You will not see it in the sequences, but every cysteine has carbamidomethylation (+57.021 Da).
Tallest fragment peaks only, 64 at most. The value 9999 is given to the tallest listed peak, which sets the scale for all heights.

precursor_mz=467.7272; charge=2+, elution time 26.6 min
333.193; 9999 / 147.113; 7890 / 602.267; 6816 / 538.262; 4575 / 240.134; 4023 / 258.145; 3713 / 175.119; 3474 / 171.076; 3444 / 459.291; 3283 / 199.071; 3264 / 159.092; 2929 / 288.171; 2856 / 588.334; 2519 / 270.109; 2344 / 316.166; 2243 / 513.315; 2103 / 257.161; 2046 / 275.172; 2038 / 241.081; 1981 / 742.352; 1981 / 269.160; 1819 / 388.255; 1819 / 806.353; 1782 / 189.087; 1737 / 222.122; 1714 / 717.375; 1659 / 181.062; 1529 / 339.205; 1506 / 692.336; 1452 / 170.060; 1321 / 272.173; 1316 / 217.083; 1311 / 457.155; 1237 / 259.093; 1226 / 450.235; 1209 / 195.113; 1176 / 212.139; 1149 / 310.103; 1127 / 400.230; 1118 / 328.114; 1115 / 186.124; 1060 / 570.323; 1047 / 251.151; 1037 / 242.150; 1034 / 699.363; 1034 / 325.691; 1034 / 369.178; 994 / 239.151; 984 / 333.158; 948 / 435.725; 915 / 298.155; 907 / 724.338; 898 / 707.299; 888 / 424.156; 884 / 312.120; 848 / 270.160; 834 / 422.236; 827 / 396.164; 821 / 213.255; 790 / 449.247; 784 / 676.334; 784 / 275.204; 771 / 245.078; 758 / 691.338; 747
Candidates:
1. ESEEALQK with an M+1 precursor (90%)
2. KGM(ox)PGDWK (5%)
PTMs: none | Chemical formula: C38H64N10O17 | Intensity explained: 29% | Bonds covered: 6 of 7 | Measured neutral mass: 933.440 Da (M+1 peak)
Peaks accounted for (best match): y1 (147.11); a2 (189.09); b2-H2O (199.07); b2 (217.08); y2-H2O (257.16); y2-NH3 (258.15); y2 (275.17); b3-H2O (328.11); y3 (388.26); b4-H2O (457.16); y4 (459.29); y5-H2O (570.32); y5 (588.33); y6-H2O (699.36); y6 (717.38)

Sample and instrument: Origin (species): Rattus norvegicus. Experimental condition: strain: Sprague-Dawley; material: liver; treatment: disulfiram; dose: 100 mg/kg body weight; medium: standard diet; time: 12 weeks. Digest: trypsin. How were the spectra acquired? On Q Exactive, using HCD.